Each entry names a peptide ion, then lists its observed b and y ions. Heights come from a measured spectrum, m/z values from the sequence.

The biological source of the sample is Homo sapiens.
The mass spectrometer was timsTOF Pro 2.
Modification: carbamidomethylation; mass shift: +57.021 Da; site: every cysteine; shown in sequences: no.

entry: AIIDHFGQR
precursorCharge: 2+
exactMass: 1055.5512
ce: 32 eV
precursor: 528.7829
m/z = 298.213 y = 24.22 ion = b3
m/z = 360.199 y = 21.28 ion = y3
m/z = 507.267 y = 31.91 ion = y4
m/z = 550.298 y = 25.85 ion = b5
m/z = 644.326 y = 56.15 ion = y5
m/z = 697.367 y = 16.04 ion = b6
m/z = 759.353 y = 100.00 ion = y6
m/z = 872.437 y = 13.42 ion = y7
m/z = 882.447 y = 11.29 ion = b8
m/z = 985.521 y = 11.79 ion = y8
$$$$

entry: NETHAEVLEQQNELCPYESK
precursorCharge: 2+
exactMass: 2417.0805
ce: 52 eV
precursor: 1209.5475
m/z = 234.145 y = 44.92 ion = y2
m/z = 363.187 y = 67.09 ion = y3
m/z = 526.251 y = 34.13 ion = y4
m/z = 553.237 y = 99.41 ion = b5
m/z = 623.304 y = 71.24 ion = y5
m/z = 682.279 y = 100.00 ion = b6
m/z = 781.348 y = 46.12 ion = b7
m/z = 783.334 y = 47.31 ion = y6
m/z = 894.432 y = 53.91 ion = b8
m/z = 896.418 y = 53.27 ion = y7
m/z = 1023.474 y = 56.30 ion = b9
m/z = 1025.461 y = 51.51 ion = y8
m/z = 1151.533 y = 29.93 ion = b10
m/z = 1524.663 y = 39.53 ion = y12
m/z = 1635.761 y = 23.95 ion = b14
m/z = 1637.748 y = 49.71 ion = y13
$$$$

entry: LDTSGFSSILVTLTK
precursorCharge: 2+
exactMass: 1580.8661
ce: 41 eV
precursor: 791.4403
m/z = 248.160 y = 74.46 ion = y2
m/z = 330.166 y = 62.74 ion = b3
m/z = 462.292 y = 100.00 ion = y4
m/z = 561.361 y = 26.07 ion = y5
m/z = 621.288 y = 54.79 ion = b6
m/z = 674.445 y = 27.12 ion = y6
m/z = 787.529 y = 53.71 ion = y7
m/z = 874.561 y = 47.34 ion = y8
m/z = 961.593 y = 61.72 ion = y9
m/z = 1021.520 y = 36.69 ion = b10
m/z = 1108.661 y = 25.00 ion = y10
m/z = 1165.683 y = 53.17 ion = y11
m/z = 1353.762 y = 21.28 ion = y13
$$$$

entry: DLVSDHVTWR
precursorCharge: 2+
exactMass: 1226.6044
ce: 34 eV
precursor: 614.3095
m/z = 561.314 y = 38.72 ion = y4
m/z = 698.373 y = 50.68 ion = y5
m/z = 766.373 y = 85.21 ion = b7
m/z = 813.400 y = 61.96 ion = y6
m/z = 867.421 y = 64.06 ion = b8
m/z = 900.432 y = 100.00 ion = y7
m/z = 999.501 y = 55.62 ion = y8
$$$$

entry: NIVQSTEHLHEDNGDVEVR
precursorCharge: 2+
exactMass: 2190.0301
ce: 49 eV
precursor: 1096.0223
m/z = 502.298 y = 100.00 ion = y4
m/z = 788.390 y = 72.07 ion = y7
m/z = 903.417 y = 69.78 ion = y8
m/z = 909.442 y = 59.67 ion = b8
m/z = 1022.527 y = 83.74 ion = b9
m/z = 1032.459 y = 69.78 ion = y9
m/z = 1169.518 y = 47.29 ion = y10
m/z = 1282.602 y = 26.37 ion = y11
m/z = 1419.661 y = 56.59 ion = y12
$$$$

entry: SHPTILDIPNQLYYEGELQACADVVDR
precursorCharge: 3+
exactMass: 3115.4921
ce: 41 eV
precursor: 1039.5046
m/z = 389.214 y = 50.00 ion = y3
m/z = 603.310 y = 45.61 ion = y5
m/z = 665.362 y = 91.21 ion = b12²⁺
m/z = 674.347 y = 100.00 ion = y6
m/z = 746.893 y = 28.08 ion = b13²⁺
m/z = 764.394 y = 42.55 ion = b7
m/z = 877.478 y = 32.01 ion = b8
m/z = 892.946 y = 3.95 ion = b15²⁺
m/z = 905.415 y = 14.48 ion = y8
m/z = 921.457 y = 41.67 ion = b16²⁺
m/z = 1033.473 y = 50.00 ion = y9
m/z = 1120.518 y = 48.68 ion = y19²⁺
m/z = 1146.557 y = 38.60 ion = y10
m/z = 1222.084 y = 36.40 ion = b21²⁺
m/z = 1315.116 y = 50.00 ion = b23²⁺
m/z = 1347.658 y = 20.18 ion = y23²⁺
$$$$

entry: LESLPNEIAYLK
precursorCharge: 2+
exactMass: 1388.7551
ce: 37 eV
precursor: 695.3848
m/z = 243.134 y = 69.09 ion = b2
m/z = 260.197 y = 100.00 ion = y2
m/z = 330.166 y = 73.34 ion = b3
m/z = 494.297 y = 66.06 ion = y4
m/z = 607.381 y = 33.94 ion = y5
m/z = 654.346 y = 39.99 ion = b6
m/z = 736.424 y = 58.20 ion = y6
m/z = 850.467 y = 58.79 ion = y7
m/z = 947.520 y = 18.79 ion = y8
m/z = 1147.636 y = 61.23 ion = y10
$$$$

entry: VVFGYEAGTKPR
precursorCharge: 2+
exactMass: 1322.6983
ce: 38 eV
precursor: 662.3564
m/z = 272.172 y = 54.98 ion = y2
m/z = 400.267 y = 30.30 ion = y3
m/z = 403.234 y = 24.67 ion = b4
m/z = 558.336 y = 100.00 ion = y5
m/z = 566.297 y = 37.23 ion = b5
m/z = 629.373 y = 54.54 ion = y6
m/z = 758.416 y = 53.22 ion = y7
m/z = 921.479 y = 28.56 ion = y8
m/z = 978.500 y = 54.98 ion = y9
m/z = 1125.569 y = 48.93 ion = y10
$$$$